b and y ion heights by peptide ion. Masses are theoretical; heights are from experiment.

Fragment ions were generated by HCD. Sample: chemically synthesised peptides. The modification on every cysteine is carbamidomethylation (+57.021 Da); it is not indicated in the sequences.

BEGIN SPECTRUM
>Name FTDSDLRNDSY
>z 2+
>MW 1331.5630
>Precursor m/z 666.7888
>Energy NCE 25
         m/z     Relative   annotation
     182.081           15         y(1)
     249.123           37         b(2)
     269.113           13         y(2)
     364.150            7         b(3)
     451.182            3         b(4)
     498.183            1         y(4)
     532.736            5     b(9)(2+)
     566.209            5         b(5)
     576.252            9    b(10)(2+)
     593.255            4    y(10)(2+)
     654.284           15         y(5)
     679.293            1         b(6)
     767.368           27         y(6)
     835.394            6         b(7)
     882.395           15         y(7)
     949.437            3         b(8)
     969.427           30         y(8)
    1064.464           13         b(9)
    1084.454          100         y(9)
    1151.496           11        b(10)
    1185.502           30        y(10)
END SPECTRUM

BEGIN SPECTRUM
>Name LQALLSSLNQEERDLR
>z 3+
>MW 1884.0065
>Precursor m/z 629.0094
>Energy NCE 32
         m/z     Relative   annotation
     175.119            5         y(1)
     242.150           31         b(2)
     288.203           53         y(2)
     313.187           22         b(3)
     426.271            3         b(4)
     530.263            1     y(8)(2+)
     559.331            2         y(4)
     586.805            2     y(9)(2+)
     630.321            7    y(10)(2+)
     673.837           31    y(11)(2+)
     688.374            1         y(5)
     730.379           34    y(12)(2+)
     786.921           27    y(13)(2+)
     822.439          100    y(14)(2+)
     886.469            7    y(15)(2+)
END SPECTRUM

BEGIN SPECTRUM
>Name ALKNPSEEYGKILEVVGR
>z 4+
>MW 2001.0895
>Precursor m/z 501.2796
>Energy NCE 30
         m/z     Relative   annotation
     166.108            5     y(3)(2+)
     175.119           13         y(1)
     185.128           14         b(2)
     215.642            4     y(4)(2+)
     232.140           49         y(2)
     313.223            5         b(3)
     331.209          100         y(3)
     336.706            3     y(6)(2+)
     406.544            1    b(11)(3+)
     427.266            1         b(4)
     430.277           80         y(4)
     485.806            2     y(9)(2+)
     559.320           87         y(5)
     567.338            2    y(10)(2+)
     606.663            3    y(16)(3+)
     609.312           12    b(11)(2+)
     644.358            4    y(17)(3+)
     665.854            9    b(12)(2+)
     672.404           56         y(6)
     696.380            1    y(12)(2+)
     722.396            6    b(13)(2+)
     785.488           28         y(7)
     786.917            6    b(14)(2+)
     788.422            2    y(14)(2+)
     836.451            3    b(15)(2+)
     845.444            6    y(15)(2+)
    1217.616            2        b(11)
END SPECTRUM

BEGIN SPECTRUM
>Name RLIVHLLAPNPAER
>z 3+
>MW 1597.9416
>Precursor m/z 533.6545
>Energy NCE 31
         m/z     Relative   annotation
     175.119            6         y(1)
     236.629            1     y(4)(2+)
     310.206          100     b(5)(2+)
     342.177           21     y(6)(2+)
     366.748           75     b(6)(2+)
     377.696            4     y(7)(2+)
     383.277            1         b(3)
     423.290           32     b(7)(2+)
     458.808           24     b(8)(2+)
     472.251           20         y(4)
     482.345           28         b(4)
     559.309            1    y(10)(2+)
     564.356            3    b(10)(2+)
     586.294            6         y(5)
     619.404           43         b(5)
     683.347           78         y(6)
     732.488            7         b(6)
     754.384           37         y(7)
     845.572            4         b(7)
     867.468           30         y(8)
     916.609           10         b(8)
     980.552            5         y(9)
END SPECTRUM

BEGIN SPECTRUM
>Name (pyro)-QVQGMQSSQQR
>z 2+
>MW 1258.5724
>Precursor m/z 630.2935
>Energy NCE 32
         m/z     Relative   annotation
     175.119           14         y(1)
     211.108            8         b(2)
     303.178            9         y(2)
     339.166           46         b(3)
     396.188          100         b(4)
     431.236           10         y(3)
     518.268           23         y(4)
     525.243            3     y(9)(2+)
     527.228            4         b(5)
     605.300           63         y(5)
     733.359           69         y(6)
     864.399           13         y(7)
     921.421           46         y(8)
END SPECTRUM

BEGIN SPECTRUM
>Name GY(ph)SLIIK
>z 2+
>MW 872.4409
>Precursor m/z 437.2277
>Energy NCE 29
         m/z     Relative   annotation
     147.113          100         y(1)
     260.197           93         y(2)
     301.058           60         b(2)
     373.281           34         y(3)
     388.090           80         b(3)
     486.365           20         y(4)
     501.174           58         b(4)
     573.397           89         y(5)
     727.343            2         b(6)
     816.427           13         y(6)
END SPECTRUM

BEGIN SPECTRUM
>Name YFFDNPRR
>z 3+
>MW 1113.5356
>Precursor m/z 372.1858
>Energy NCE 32
         m/z     Relative   annotation
     175.119           45         y(1)
     214.640           13     y(3)(2+)
     271.662          100     y(4)(2+)
     329.175           14     y(5)(2+)
     402.709           77     y(6)(2+)
     428.273            9         y(3)
     476.243           65     y(7)(2+)
     542.316            5         y(4)
     657.343            8         y(5)
END SPECTRUM

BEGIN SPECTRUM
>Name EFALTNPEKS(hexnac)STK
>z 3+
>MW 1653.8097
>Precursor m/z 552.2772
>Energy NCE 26
         m/z     Relative   annotation
     248.160            2         y(2)
     277.118           12         b(2)
     348.155            6         b(3)
     490.251           12     y(7)(2+)
     547.272           14     y(8)(2+)
     597.796          100     y(9)(2+)
     625.304            2         y(4)
     654.338           59    y(10)(2+)
     689.857           65    y(11)(2+)
     753.399            1         y(5)
     763.391            3    y(12)(2+)
     979.494            5         y(7)
END SPECTRUM